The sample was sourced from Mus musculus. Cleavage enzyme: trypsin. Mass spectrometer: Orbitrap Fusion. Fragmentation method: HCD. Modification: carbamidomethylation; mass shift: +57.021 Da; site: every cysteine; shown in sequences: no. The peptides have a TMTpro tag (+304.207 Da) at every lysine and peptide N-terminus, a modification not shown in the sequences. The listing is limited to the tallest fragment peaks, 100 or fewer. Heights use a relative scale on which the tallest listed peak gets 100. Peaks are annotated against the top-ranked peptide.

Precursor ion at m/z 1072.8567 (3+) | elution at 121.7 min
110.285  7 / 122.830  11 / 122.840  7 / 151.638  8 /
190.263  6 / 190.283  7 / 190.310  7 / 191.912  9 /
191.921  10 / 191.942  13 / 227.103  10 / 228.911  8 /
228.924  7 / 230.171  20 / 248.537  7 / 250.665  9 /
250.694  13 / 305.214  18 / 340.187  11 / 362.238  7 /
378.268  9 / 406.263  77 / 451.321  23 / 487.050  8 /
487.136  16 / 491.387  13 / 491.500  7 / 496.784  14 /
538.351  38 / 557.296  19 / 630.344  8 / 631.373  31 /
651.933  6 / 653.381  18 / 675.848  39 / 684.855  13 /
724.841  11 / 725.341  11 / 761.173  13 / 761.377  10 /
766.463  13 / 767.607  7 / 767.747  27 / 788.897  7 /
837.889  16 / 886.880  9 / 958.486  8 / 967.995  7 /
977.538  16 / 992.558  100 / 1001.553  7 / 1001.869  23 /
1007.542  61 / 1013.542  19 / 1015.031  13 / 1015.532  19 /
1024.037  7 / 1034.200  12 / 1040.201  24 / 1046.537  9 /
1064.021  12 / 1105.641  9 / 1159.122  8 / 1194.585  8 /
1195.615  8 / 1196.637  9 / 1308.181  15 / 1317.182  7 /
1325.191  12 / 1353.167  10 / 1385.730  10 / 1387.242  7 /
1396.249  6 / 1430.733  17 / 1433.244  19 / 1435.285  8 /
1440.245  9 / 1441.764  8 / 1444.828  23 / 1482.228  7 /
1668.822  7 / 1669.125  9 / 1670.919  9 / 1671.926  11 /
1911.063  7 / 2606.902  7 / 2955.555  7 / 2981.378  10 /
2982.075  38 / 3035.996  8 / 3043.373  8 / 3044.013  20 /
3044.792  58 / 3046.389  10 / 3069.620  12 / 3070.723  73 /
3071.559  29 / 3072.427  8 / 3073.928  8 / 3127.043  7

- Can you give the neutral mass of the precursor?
  3215.548 Da, i.e. (m/z − 1.00728) × 3.

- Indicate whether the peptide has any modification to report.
  Affirmative: phosphorylation on S6 and phosphorylation on S10.

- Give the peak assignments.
  * 451.321 = y1 +K
* 538.351 = y2 +S
* 653.381 = y3 +D
* 766.463 = y4 +L
* 992.558 = y6 +PE
* 496.784 = y6++
* 1105.641 = y7 +L
* 1444.828 = y10 +PEL
* 1670.919 = y12 +PE
* 406.263 = b1 +T
* 631.373 = b3 +PQ
* 886.880 = b12++
* 557.296 = b7-H3PO4++
* 724.841 = b10-H3PO4++
* 837.889 = b12-H3PO4++
* 1064.021 = b16-H3PO4++
* 378.268 = a1
* 1040.201 = precursor-H3PO4+++
* 340.187 = int(PEL)
* 305.214 = tag ion
* 725.341 = b10-H3PO4++ isotope
* 1671.926 = y12 isotope

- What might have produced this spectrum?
  TPQPCS[Phospho]RPAS[Phospho]PEPELLPELDSK
Certainty: 99%
Also possible: none

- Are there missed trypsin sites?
  None were missed.